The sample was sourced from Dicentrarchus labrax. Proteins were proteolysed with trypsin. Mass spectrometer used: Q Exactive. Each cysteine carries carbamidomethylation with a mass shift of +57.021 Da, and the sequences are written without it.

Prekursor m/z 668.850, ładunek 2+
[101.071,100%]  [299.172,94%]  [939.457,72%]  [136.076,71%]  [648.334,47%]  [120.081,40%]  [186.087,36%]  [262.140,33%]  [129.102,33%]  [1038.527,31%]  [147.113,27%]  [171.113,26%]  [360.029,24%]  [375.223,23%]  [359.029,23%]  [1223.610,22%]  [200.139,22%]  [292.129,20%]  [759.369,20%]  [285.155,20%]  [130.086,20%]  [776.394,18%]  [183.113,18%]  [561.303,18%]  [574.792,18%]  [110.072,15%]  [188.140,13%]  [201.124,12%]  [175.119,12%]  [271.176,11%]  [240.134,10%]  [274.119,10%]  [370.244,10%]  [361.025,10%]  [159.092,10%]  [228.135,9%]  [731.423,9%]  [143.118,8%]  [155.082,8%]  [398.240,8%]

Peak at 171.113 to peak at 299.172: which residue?
The gap amounts to 128.059; the matching residue is glutamine (Q) at residue mass 128.059.

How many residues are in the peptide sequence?
The peptide is 11 residues long.

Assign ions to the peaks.
Q immonium 101.07
y1-H2O 129.10
y1-NH3 130.09
Y immonium 136.08
a2 143.12
y1 147.11
W immonium 159.09
b2 171.11
internal GQ 186.09
internal QV-CO 200.14
internal QV 228.14
y2 262.14
a3 271.18
internal SW 274.12
internal GQV 285.16
internal YQ 292.13
b3 299.17
a4 370.24
y3 375.22
b4 398.24
b5 561.30
y9-H2O 2+ 574.79
y5 648.33
b7-NH3 759.37
b7 776.39
y7 939.46
y8 1038.53
y10 1223.61

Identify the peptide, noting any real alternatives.
1. IGQVYQSWLDK (99%)

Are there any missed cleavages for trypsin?
No site was missed.

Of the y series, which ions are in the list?
y1, y2, y3, y5, y7, y8 and y10.